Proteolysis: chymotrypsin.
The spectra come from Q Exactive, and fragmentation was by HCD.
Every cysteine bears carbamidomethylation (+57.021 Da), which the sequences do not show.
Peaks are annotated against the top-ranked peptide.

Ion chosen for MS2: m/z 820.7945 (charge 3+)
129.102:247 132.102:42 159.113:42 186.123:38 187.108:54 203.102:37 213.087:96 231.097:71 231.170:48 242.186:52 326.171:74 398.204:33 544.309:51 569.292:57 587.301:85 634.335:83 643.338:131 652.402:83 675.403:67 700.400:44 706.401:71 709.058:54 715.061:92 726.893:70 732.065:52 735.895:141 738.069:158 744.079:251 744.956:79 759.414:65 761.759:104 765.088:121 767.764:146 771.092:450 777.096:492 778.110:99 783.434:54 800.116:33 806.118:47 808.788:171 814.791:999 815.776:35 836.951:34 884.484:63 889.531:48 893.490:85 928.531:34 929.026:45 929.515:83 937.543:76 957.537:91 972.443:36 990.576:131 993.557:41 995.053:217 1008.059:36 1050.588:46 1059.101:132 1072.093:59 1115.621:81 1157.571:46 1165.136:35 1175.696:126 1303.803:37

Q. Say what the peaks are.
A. 132.102 -> y(1); 231.170 -> y(2); 675.403 -> y(7); 889.531 -> y(9); 990.576 -> y(10); 1175.696 -> y(12); 1303.803 -> y(13); 652.402 -> y(13)^2+; 744.956 -> y(15)^2+; 937.543 -> y(18)^2+; 995.053 -> y(19)^2+; 1059.101 -> y(20)^2+; 706.401 -> y(20)^3+; 231.097 -> b(2); 587.301 -> b(5); 1157.571 -> b(10); 643.338 -> b(11)^2+; 735.895 -> b(13)^2+; 836.951 -> b(15)^2+; 893.490 -> b(16)^2+; 957.537 -> b(17)^2+; 1008.059 -> b(18)^2+; 1072.093 -> b(20)^2+; 1115.621 -> b(21)^2+; 1165.136 -> b(22)^2+; 928.531 -> y(18)-18^2+; 929.026 -> y(18)-17^2+; 1050.588 -> y(20)-17^2+; 213.087 -> b(2)-18; 326.171 -> b(3)-18; 569.292 -> b(5)-18; 634.335 -> b(11)-18^2+; 726.893 -> b(13)-18^2+; 884.484 -> b(16)-18^2+; 203.102 -> a(2); 814.791 -> precursor-18^3+; 159.113 -> internal-SV-28; 186.123 -> internal-GK; 187.108 -> internal-SV; 242.186 -> internal-LK

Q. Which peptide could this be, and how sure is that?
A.
1) ETLKDQQEGKKGKTTIKTGASVL, secure